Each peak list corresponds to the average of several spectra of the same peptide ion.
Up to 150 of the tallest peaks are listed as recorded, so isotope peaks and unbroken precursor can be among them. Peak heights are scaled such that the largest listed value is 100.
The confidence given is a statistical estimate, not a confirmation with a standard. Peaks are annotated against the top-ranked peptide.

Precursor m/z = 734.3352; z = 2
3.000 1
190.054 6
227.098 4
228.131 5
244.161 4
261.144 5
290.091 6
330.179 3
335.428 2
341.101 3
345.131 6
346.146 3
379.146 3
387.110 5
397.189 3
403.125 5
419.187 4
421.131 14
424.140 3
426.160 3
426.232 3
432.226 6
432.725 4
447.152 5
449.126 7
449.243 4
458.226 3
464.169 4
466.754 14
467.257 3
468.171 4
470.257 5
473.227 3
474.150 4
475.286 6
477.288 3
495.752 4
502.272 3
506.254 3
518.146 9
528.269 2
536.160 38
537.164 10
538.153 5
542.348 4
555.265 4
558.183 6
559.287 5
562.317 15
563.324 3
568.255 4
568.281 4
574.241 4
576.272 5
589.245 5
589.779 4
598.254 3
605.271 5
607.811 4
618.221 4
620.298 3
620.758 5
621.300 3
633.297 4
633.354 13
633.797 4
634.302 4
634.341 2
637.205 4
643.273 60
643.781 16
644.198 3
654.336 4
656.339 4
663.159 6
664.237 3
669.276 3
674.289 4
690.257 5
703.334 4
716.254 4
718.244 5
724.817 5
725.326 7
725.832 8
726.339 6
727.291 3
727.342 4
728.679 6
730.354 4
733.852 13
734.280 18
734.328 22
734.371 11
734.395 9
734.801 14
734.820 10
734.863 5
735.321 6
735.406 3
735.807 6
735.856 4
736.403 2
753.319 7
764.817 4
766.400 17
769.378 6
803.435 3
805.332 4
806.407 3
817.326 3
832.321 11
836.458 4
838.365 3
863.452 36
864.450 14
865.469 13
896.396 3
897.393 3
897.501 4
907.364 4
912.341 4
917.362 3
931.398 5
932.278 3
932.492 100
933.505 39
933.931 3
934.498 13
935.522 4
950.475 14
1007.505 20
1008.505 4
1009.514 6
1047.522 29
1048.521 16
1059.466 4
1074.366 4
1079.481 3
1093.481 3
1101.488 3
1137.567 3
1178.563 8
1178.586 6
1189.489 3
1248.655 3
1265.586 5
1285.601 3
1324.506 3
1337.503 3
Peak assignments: y3 = 261.144, y5 = 475.286, y6 = 562.317, y7 = 633.354, y10 = 932.492, y10(2+) = 466.754, y11 = 1047.522, y12 = 1178.563, y12(2+) = 589.779, y13 = 1265.586, y13(2+) = 633.297, b3 = 290.091, b4 = 421.131, b5 = 536.160, y10-17(2+) = 458.226, b4-18 = 403.125, b5-18 = 518.146, b7-18 = 716.254, b8-18 = 817.326, b12-18 = 1189.489, precursor-18(2+) = 725.326, precursor-17(2+) = 725.832, precursor(2+) = 734.328, internal LGG = 228.131, internal DSMD = 449.126, y10(2+) isotope = 467.257, b5 isotope = 537.164, y6 isotope = 563.324, y13(2+) isotope = 633.797, y13(2+) 2nd isotope = 634.302, precursor-17(2+) isotope = 726.339, y10 isotope = 933.505, y10 2nd isotope = 934.498, y11 isotope = 1048.521
Proposed peptide: SDSMDPTTASTLGGK
Confidence in the match: 0.99
Modifications: none
Chemical formula: C58H98N16O26S
Theoretical neutral mass: 1466.6559 Da
Share of listed intensity explained: 40%
Bonds covered: 8 of 14

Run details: Sample: Zea mays. Spectra were acquired by CID fragmentation.